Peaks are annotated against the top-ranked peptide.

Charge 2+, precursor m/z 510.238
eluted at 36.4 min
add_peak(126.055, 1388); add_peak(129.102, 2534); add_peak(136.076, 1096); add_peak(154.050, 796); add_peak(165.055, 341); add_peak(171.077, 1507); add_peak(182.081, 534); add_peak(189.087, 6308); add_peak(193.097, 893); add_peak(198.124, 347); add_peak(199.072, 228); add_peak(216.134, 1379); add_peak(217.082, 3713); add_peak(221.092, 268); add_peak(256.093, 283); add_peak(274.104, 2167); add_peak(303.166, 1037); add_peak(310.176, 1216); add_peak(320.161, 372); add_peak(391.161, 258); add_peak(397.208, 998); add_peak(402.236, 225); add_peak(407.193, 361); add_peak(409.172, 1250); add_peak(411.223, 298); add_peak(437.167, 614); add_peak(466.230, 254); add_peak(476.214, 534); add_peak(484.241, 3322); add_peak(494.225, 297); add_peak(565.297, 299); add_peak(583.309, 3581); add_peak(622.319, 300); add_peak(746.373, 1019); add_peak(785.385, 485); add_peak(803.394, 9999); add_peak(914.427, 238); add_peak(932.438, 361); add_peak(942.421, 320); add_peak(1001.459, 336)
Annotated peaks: immonium Y = 136.076, y1 = 182.081, a2 = 189.087, internal GY-CO = 193.097, internal SK-H2O = 198.124, b2-H2O = 199.072, internal SK = 216.134, b2 = 217.082, internal GY = 221.092, b3-H2O = 256.093, b3 = 274.104, internal SSK = 303.166, y2 = 310.176, internal GYV = 320.161, y3 = 397.208, internal VSSK = 402.236, internal GYVS = 407.193, a4 = 409.172, b4 = 437.167, y4-H2O = 466.230, y4 = 484.241, y5-H2O = 565.297, y5 = 583.309, y6 = 746.373, y7-H2O = 785.385, y7 = 803.394, y8-H2O = 914.427, y8 = 932.438
Peptide matches:
#1 SEGYVSSKY - 0.99
Elemental formula: C45H66N10O17 | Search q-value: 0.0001 | From protein: Polymeric immunoglobulin receptor (PIGR, P01833) | Protein positions: 70-78

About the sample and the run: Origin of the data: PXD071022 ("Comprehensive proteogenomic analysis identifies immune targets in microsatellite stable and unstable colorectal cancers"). The sample derives from Homo sapiens. Protease digestion: not performed. Source instrument: Orbitrap Ascend.